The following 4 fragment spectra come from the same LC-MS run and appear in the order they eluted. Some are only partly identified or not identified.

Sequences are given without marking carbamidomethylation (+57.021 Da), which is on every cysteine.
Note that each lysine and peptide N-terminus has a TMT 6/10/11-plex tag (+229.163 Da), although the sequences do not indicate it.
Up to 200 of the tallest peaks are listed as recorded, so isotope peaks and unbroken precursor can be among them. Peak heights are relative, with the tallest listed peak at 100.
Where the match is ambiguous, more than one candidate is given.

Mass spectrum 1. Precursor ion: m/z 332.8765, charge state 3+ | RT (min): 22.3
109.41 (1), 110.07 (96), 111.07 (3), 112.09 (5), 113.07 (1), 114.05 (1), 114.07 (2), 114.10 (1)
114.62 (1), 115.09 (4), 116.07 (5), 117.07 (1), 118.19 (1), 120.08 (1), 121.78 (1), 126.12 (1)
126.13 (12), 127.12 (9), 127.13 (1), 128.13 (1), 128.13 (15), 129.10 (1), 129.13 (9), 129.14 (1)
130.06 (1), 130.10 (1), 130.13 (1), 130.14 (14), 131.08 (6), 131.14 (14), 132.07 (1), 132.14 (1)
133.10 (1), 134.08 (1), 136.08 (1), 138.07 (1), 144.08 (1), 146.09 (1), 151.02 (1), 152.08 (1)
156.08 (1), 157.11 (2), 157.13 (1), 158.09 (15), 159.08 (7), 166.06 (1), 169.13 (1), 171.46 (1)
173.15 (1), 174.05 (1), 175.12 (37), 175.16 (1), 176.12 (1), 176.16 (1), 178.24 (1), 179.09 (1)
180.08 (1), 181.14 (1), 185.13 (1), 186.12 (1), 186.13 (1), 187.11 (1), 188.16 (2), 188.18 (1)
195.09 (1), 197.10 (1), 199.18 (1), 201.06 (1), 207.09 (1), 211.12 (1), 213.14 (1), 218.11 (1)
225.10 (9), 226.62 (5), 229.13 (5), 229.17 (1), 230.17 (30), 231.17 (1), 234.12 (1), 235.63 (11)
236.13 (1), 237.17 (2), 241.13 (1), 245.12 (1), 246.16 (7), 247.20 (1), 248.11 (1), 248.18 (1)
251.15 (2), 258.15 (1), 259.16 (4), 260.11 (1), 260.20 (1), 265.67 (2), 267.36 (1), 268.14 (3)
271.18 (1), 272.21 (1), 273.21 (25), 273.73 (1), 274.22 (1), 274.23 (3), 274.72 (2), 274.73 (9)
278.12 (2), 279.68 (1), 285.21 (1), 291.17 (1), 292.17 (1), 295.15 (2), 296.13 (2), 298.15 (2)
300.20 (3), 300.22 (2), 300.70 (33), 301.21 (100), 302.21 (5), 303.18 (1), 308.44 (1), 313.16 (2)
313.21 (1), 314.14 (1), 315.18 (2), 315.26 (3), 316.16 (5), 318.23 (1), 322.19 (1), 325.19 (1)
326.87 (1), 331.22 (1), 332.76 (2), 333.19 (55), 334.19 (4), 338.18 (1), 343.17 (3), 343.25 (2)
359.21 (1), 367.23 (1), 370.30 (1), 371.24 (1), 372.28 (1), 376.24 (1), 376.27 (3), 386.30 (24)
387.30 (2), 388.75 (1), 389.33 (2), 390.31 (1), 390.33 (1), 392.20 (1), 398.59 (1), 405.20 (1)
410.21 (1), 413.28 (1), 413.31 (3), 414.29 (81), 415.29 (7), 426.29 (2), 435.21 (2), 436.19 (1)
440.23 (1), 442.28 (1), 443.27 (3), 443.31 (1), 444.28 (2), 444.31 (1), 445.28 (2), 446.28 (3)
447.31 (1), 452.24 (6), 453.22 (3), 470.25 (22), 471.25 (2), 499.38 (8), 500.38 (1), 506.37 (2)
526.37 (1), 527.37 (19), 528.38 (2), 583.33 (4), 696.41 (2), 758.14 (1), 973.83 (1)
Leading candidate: ALLHSAR, medium
Interpreted peaks:
b1	301.21
imm H	110.07
b2	414.29
y1	175.12
tag ion	230.17
a1	273.21
a2	386.30
y4	470.25
b3	527.37
y1-17	158.09
reporter ion	128.13
reporter ion	130.14
reporter ion	131.14
reporter ion	126.13
y4(2+)	235.63
reporter ion	127.12
reporter ion	129.13
int(HS)	225.10
a3	499.38
y2	246.16
b2 isotope	415.29
int(SA)	159.08
int(SA-28)	131.08
y4-18	452.24
y4-18(2+)	226.62
b1 isotope	302.21
y3-17	316.16
y2-17	229.13
imm R-17	112.09
y5	583.33
imm H isotope	111.07
y4-17	453.22
int(HSA)	296.13
y4 isotope	471.25
b3 isotope	528.38
y3-18	315.18
int(LH)	251.15
a2 isotope	387.30
y1-18	157.11
y6	696.41
int(HSA-18)	278.12
int(HS-28)	197.10
tag ion isotope	231.17
reporter ion	129.14
reporter ion	130.13
y4(2+) isotope	236.13
int(HS-18)	207.09
reporter ion	127.13
y1 isotope	176.12
reporter ion	128.13
reporter ion isotope	132.14
a1 isotope	274.22
b5(2+)	376.24
reporter ion	126.12
y5(2+)	292.17
b5-18(2+)	367.23
a3 isotope	500.38
precursor-18(3+)	326.87
int(LHS)	338.18

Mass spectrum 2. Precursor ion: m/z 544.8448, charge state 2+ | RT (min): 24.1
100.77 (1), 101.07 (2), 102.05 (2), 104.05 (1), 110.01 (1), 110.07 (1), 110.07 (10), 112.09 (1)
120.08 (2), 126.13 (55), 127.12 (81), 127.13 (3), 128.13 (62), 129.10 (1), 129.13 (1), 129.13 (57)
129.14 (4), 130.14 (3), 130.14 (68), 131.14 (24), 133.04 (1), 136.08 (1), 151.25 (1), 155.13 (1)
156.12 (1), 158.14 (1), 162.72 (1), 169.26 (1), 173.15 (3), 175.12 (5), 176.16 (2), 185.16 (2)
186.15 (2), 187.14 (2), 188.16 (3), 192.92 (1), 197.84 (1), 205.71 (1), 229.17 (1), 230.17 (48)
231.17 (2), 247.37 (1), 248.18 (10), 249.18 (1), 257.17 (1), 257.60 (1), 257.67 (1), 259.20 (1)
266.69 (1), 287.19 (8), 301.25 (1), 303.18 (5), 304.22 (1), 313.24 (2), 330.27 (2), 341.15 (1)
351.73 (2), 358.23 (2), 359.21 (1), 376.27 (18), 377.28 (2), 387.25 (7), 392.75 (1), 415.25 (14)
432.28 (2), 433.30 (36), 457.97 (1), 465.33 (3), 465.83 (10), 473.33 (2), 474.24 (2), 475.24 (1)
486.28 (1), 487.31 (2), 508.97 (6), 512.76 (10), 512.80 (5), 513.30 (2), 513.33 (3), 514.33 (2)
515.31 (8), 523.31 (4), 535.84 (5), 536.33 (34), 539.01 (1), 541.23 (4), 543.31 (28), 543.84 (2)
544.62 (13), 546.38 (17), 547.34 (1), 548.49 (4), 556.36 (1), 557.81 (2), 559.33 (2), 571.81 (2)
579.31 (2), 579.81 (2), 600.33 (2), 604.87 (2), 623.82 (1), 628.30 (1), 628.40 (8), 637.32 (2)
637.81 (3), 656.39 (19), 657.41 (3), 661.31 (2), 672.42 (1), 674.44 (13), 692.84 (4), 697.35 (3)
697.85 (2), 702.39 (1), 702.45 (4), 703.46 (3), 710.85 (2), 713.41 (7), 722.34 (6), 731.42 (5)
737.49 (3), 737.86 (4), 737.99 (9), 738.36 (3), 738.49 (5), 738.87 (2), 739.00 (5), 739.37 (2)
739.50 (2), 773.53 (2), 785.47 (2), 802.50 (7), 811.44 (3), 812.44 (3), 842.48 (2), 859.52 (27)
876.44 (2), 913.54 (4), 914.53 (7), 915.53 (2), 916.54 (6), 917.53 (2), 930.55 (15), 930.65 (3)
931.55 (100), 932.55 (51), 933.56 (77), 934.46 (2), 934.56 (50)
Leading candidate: no confident match

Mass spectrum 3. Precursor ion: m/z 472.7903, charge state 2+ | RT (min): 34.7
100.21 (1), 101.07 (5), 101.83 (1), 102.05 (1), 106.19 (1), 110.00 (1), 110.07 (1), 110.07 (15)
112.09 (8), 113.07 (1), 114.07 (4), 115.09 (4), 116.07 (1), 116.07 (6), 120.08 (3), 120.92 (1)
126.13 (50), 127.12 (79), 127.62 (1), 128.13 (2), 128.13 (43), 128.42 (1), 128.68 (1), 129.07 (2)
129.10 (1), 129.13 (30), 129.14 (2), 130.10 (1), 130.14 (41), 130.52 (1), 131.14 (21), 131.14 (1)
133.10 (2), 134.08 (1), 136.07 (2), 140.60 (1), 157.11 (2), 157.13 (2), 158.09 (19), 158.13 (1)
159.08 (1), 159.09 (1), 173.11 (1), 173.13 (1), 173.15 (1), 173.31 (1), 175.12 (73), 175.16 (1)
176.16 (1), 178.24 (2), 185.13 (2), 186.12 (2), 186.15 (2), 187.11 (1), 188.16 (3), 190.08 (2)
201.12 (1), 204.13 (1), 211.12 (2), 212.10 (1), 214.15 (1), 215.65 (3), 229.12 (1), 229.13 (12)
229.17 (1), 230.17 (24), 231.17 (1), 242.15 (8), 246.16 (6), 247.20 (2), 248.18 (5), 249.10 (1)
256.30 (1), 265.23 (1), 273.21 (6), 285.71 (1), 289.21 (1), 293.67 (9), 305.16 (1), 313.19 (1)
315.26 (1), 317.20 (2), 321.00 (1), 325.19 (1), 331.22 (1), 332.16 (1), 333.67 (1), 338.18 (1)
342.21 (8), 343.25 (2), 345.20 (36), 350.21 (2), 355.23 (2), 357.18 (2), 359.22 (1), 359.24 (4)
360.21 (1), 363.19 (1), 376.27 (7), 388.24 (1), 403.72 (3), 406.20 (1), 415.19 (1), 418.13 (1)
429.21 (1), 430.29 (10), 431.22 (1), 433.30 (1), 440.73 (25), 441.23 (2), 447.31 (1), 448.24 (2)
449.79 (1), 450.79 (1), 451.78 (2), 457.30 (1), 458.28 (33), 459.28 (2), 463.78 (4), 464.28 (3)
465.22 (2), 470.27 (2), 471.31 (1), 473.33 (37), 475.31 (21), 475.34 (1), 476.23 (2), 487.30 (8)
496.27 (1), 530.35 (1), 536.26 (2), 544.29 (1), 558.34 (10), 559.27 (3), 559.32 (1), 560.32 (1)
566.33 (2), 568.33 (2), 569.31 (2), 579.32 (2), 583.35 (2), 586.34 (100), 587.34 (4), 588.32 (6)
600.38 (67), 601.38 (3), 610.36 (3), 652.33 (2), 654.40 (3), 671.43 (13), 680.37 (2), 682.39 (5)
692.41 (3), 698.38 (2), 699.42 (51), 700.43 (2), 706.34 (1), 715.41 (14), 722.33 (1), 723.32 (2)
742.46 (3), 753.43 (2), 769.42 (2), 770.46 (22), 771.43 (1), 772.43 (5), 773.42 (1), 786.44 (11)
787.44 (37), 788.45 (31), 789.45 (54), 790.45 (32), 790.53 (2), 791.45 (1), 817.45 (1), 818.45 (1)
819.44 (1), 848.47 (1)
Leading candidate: unassigned

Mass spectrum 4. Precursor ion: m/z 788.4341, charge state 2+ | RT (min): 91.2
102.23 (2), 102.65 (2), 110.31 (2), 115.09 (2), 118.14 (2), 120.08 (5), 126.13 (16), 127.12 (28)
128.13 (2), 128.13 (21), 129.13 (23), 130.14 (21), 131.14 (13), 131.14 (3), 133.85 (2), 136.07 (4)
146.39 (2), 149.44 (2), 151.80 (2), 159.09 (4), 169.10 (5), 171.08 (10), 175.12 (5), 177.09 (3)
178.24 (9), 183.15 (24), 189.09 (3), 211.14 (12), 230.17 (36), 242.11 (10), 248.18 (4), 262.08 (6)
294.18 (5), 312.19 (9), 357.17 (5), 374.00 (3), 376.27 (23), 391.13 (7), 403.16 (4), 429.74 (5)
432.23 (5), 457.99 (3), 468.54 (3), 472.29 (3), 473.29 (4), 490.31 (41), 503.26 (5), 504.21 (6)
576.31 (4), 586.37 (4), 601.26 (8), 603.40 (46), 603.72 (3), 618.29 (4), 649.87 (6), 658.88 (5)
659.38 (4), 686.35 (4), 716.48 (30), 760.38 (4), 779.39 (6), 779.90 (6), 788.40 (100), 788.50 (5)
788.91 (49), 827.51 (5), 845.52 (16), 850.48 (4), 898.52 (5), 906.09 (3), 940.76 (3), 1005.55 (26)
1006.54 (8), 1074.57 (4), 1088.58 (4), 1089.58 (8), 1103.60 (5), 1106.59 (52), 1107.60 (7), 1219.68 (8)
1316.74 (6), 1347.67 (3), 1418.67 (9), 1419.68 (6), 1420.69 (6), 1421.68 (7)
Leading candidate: EENEELINK, fairly high
Formula: C62[13C]8H116N14[15N]2O24
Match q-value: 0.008
Interpreted peaks:
y3	603.40
y2	490.31
tag ion	230.17
y4	716.48
reporter ion	127.12
reporter ion	129.13
y1	376.27
reporter ion	128.13
reporter ion	130.14
y5	845.52
reporter ion	126.13
reporter ion	131.14
y5-18	827.51
y2-17	473.29
y3-17	586.37
reporter ion	131.14
reporter ion	128.13

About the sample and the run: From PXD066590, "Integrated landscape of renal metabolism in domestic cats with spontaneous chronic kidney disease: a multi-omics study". The material is from Felis catus. Sample details: material: kidney cortex. Digested with trypsin. The instrument was Orbitrap Fusion Lumos.